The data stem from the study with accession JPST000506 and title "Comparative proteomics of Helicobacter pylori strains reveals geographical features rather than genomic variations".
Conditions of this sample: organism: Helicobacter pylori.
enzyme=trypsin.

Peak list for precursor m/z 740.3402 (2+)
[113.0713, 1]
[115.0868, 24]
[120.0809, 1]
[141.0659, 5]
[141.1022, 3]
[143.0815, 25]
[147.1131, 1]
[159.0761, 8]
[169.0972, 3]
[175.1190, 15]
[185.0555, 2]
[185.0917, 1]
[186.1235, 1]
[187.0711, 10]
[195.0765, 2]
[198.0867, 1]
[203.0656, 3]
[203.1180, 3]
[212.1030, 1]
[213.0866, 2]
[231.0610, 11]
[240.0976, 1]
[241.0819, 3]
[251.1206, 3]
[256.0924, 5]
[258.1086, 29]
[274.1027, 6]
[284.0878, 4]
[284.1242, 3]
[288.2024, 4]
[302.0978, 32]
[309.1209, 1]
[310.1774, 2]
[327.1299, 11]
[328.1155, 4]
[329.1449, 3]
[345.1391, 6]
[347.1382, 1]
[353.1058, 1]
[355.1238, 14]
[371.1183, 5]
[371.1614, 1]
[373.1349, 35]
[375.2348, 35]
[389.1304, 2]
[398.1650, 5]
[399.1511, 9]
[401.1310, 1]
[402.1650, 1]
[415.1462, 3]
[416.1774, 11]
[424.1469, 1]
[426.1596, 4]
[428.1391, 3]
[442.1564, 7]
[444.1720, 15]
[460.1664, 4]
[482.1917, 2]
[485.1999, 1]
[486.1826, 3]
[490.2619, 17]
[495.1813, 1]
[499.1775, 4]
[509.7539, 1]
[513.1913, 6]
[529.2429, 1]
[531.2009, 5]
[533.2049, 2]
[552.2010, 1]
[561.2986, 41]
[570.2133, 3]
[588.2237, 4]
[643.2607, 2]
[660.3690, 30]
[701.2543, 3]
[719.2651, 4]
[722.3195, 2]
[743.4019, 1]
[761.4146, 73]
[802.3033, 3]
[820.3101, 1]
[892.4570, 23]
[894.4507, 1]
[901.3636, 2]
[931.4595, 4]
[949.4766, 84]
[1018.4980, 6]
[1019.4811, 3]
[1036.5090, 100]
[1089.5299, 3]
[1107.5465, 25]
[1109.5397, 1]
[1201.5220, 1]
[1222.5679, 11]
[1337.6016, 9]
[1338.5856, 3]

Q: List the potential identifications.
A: AADDASGMTVADSLR
Reliability: 99%

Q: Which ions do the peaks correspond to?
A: a2 115.09; int(AS-H2O) 141.07; b2 143.08; int(AS) 159.08; y1 175.12; int(DS-H2O) 185.06; int(AD) 187.07; int(DS) 203.07; int(DD) 231.06; b3-H2O 240.10; int(DAS-H2O) 256.09; b3 258.11; int(DAS) 274.10; y2 288.20; int(ADD) 302.10; a4 345.14; int(ASGM) 347.14; b4-H2O 355.12; b4 373.13; y3 375.23; int(DDAS) 389.13; a5 416.18; b5-H2O 426.16; b5 444.17; y4 490.26; y10-H2O++ 509.75; b6-H2O 513.19; b6 531.20; y5 561.30; b7-H2O 570.21; b7 588.22; y6 660.37; b8-H2O 701.25; b8 719.27; y7-H2O 743.40; y7 761.41; b9-H2O 802.30; b9 820.31; y8 892.46; b10-H2O 901.36; y9-H2O 931.46; y9 949.48; y10-H2O 1018.50; y10-NH3 1019.48; y10 1036.51; y11-H2O 1089.53; y11 1107.55; y12 1222.57; y13 1337.60

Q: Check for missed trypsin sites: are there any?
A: No, none.

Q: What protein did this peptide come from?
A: Flagellin A (flaA, P0A0S1, Helicobacter pylori), residues 41 to 55.